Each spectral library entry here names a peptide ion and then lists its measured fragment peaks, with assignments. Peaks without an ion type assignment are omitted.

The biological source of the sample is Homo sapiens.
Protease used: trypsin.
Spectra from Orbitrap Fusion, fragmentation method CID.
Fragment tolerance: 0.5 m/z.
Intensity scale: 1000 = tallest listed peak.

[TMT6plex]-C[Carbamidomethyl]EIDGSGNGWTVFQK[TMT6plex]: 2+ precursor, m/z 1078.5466
519.3 151 b2
632.4 114 b3
651.4 264 y3
747.3 786 b4
750.4 102 y4
851.4 151 y5
1069.7 186 parent-H2O²⁺
1352.6 274 y10
1392.6 115 y11-NH3
1406.7 117 b11
1409.6 1000 y11
1410.6 93 y11+i
1487.7 99 b12-H2O
1505.6 197 b12
1524.7 191 y12
1652.7 160 b13
1780.8 89 b14
Conf.: 99%

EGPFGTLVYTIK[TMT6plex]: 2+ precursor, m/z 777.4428
376.3 456 y1
377.2 14 y1+i
470.2 28 b5-H2O
488.3 23 b5
489.3 242 y2
553.3 133 y8-H2O²⁺
571.2 112 b6-H2O
589.3 46 b6
590.4 436 y3
675.3 32 y10-H2O²⁺
684.4 361 y10²⁺
702.3 104 b7
735.4 32 y4-H2O
753.5 1000 y4
768.4 162 parent-H2O²⁺
783.4 301 b8-H2O
784.4 19 b8-H2O+i
801.3 218 b8
802.4 25 b8+i
852.5 446 y5
853.5 23 y5+i
946.4 141 b9-H2O
964.4 136 b9
965.6 206 y6
966.6 13 y6+i
1047.5 89 b10-H2O
1065.4 89 b10
1066.6 89 y7
1123.6 95 y8
1124.5 26 y8+i
1160.5 244 b11-H2O
1161.5 25 b11-H2O+i
1178.5 139 b11
1179.5 14 b11+i
Conf.: 99%